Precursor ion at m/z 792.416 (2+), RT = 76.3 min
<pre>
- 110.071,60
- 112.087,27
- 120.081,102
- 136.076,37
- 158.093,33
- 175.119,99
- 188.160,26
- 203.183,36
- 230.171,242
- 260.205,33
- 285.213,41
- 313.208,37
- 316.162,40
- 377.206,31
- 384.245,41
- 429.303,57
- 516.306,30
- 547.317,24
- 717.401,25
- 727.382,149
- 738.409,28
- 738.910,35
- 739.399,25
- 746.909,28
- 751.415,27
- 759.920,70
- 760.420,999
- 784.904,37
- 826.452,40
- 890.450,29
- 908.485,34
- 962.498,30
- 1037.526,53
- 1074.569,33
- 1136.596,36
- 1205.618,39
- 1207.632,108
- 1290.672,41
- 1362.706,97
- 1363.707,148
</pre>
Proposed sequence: (tmt)-M(ox)AVEDVFTITGR (prob. 99%)
Mods: a TMT 6/10/11-plex tag on the N-terminus and oxidation on M1 | Calculated monoisotopic mass: 1582.8228 Da | Share of listed intensity explained: 68% | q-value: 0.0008 | Observed mass: 1582.817 Da | Termini: one end was not made by the enzyme | Residues whose order the peaks leave open: D5-V6, T8-G11
Labelled peaks: 112.087 [Imm-R-17] | 120.081 [Imm-F] | 158.093 [y1-17] | 175.119 [y1] | 230.171 [tag ion] | 316.162 [y3-17] | 377.206 [b1] | 384.245 [b2-64] | 547.317 [b3] | 727.382 [b5-64] | 760.420 [precursor-64^2] | 826.452 [b6-64] | 890.450 [b6] | 908.485 [y8] | 1037.526 [b7] | 1074.569 [b8-64] | 1136.596 [y10] | 1207.632 [y11]

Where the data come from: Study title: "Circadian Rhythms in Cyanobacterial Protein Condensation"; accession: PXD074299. The sample was obtained from Synechococcus elongatus PCC 7942 = FACHB-805. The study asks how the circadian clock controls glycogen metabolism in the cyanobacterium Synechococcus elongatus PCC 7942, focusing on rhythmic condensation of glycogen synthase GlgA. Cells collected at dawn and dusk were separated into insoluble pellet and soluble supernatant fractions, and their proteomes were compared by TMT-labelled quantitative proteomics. Conditions of this sample: strain: PCC 7942; time: dawn; extract: soluble supernatant fraction. Proteolysis was carried out with trypsin. Instrument: Orbitrap Fusion Lumos, HCD.